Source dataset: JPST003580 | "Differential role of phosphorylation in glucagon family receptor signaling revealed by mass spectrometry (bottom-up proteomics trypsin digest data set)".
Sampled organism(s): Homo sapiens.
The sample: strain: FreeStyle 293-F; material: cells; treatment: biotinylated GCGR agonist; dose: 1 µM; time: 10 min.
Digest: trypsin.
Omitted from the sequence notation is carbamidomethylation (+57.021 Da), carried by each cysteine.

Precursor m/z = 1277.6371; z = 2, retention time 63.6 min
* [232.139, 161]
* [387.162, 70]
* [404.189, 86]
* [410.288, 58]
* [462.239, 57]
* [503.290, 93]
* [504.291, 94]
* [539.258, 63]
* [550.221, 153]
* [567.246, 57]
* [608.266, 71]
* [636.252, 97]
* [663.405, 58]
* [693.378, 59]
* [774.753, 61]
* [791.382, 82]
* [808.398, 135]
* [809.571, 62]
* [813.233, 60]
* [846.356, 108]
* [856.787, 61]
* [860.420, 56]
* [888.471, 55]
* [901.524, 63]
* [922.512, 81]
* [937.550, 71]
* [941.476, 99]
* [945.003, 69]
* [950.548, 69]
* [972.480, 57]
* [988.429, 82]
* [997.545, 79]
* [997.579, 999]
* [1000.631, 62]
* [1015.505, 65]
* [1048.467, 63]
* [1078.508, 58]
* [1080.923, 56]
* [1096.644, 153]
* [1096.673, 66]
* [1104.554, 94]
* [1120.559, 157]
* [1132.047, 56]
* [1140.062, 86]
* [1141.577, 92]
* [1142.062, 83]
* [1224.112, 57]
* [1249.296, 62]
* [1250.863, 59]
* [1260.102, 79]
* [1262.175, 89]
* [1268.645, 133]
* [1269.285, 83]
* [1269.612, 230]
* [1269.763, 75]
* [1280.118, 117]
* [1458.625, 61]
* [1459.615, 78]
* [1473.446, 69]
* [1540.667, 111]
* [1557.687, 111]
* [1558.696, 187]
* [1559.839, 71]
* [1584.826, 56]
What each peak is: y2 232.139, b4-NH3 387.162, b4 404.189, y5 503.290, a5 539.258, b5-NH3 550.221, b5 567.246, b7-NH3 791.382, b7 808.398, y11 997.579, y12 1096.644, y21++ 1104.554, y22++ 1140.062, parent-H2O++ 1268.645, b12 1458.625, b13-NH3 1540.667, b13 1557.687, b13 M+1 1558.696
Sequence: QFAGYQLYDNEEVPGGGIITGIGR, probability 0.90
Mods: none
Elemental formula: C114H172N30O37
Theoretical neutral mass: 2553.2500 Da
Explained intensity: 45%
From protein: Methylcrotonoyl-CoA carboxylase beta chain, mitochondrial (MCCC2, Q9HCC0)
Precursor neutral mass: 2553.260 Da